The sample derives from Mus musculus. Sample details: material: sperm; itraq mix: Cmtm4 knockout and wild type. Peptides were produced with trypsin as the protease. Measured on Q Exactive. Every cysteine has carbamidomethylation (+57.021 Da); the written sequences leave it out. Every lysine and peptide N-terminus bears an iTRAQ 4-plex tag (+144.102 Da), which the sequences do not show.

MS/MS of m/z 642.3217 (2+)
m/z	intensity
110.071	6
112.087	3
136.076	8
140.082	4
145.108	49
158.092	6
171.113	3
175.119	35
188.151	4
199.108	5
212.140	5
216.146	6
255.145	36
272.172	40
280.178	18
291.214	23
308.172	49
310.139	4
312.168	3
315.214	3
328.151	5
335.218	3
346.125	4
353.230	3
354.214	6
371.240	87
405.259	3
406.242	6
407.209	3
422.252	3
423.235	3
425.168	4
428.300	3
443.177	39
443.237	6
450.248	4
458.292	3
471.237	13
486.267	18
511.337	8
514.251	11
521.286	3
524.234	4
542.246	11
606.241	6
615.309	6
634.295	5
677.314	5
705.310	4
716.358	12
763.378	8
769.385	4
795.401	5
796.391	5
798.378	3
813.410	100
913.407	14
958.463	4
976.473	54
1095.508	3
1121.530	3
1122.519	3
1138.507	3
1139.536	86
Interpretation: YYPTEDVPR (secure, 99%)
Bonds covered: 8 of 8 | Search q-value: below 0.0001 | Protein: Large ribosomal subunit protein eL6 (Rpl6, P47911) | Organism: Mus musculus
Fragment ions:
110.071	6	unassigned
112.087	3	imm R-NH3
136.076	8	imm Y
140.082	4	unassigned
145.108	49	cleaved tag
158.092	6	y1-NH3
171.113	3	int(PT-CO)
175.119	35	y1
188.151	4	unassigned
199.108	5	int(PT)
212.140	5	unassigned
216.146	6	unassigned
255.145	36	y2-NH3
272.172	40	y2
280.178	18	a1
291.214	23	unassigned
308.172	49	b1
310.139	4	int(PTE-H2O)
312.168	3	unassigned
315.214	3	unassigned
328.151	5	int(PTE)
335.218	3	unassigned
346.125	4	int(TED)
353.230	3	y3-H2O
354.214	6	y3-NH3
371.240	87	y3
405.259	3	unassigned
406.242	6	unassigned
407.209	3	y7(2+)
422.252	3	unassigned
423.235	3	unassigned
425.168	4	unassigned
428.300	3	unassigned
443.177	39	int(PTED)
443.237	6	a2
450.248	4	unassigned
458.292	3	unassigned
471.237	13	b2
486.267	18	y4
511.337	8	unassigned
514.251	11	unassigned
521.286	3	unassigned
524.234	4	unassigned
542.246	11	int(PTEDV)
606.241	6	unassigned
615.309	6	y5
634.295	5	unassigned
677.314	5	unassigned
705.310	4	unassigned
716.358	12	y6
763.378	8	unassigned
769.385	4	unassigned
795.401	5	y7-H2O
796.391	5	y7-NH3
798.378	3	b5
813.410	100	y7
913.407	14	b6
958.463	4	y8-H2O
976.473	54	y8
1095.508	3	unassigned
1121.530	3	unassigned
1122.519	3	unassigned
1138.507	3	unassigned
1139.536	86	unassigned